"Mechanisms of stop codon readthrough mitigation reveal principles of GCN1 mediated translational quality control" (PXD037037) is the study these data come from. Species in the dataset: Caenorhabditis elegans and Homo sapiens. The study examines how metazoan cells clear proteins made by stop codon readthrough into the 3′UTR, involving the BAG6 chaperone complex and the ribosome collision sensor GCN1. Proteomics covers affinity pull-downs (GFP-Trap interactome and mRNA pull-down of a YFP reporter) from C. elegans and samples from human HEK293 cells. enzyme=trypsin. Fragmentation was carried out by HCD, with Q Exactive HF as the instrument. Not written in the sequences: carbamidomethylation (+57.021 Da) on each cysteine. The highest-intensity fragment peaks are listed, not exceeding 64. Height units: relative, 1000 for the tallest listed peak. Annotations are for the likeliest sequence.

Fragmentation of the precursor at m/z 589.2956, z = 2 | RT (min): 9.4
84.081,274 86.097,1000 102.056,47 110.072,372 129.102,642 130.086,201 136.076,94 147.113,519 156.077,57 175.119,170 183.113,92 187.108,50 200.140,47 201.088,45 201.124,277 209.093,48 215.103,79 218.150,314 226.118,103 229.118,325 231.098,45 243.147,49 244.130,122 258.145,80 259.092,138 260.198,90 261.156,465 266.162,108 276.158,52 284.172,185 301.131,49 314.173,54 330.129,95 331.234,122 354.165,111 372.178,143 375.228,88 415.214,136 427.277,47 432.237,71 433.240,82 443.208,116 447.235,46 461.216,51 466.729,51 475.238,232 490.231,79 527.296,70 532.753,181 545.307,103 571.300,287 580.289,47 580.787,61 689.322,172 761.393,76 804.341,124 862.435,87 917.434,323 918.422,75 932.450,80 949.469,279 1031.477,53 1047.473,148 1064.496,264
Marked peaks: 84.081 = imm. K-NH3, 86.097 = imm. L/I, 129.102 = y1-H2O+, 130.086 = y1-NH3+, 147.113 = y1+, 201.124 = a2+, 229.118 = b2+, 243.147 = y2-H2O+, 244.130 = y2-NH3+, 261.156 = y2+, 466.729 = y9-NH3++, 475.238 = y9++, 532.753 = y10++, 580.289 = prec-H2O++, 580.787 = prec-NH3++, 761.393 = y7+, 862.435 = y8+, 917.434 = b9+, 932.450 = y9-NH3+, 949.469 = y9+, 1031.477 = b10+, 1047.473 = y10-NH3+, 1064.496 = y10+
What it could be:
1. IDSTTRAGDNK | very high, 99%
Molecular formula: C46H80N16O20; Error: +2.7 ppm; Explained intensity: 57%; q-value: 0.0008; Source protein: Probable voltage-dependent anion-selective channel (vdac-1, Q21752); Precursor neutral mass: 1176.577 Da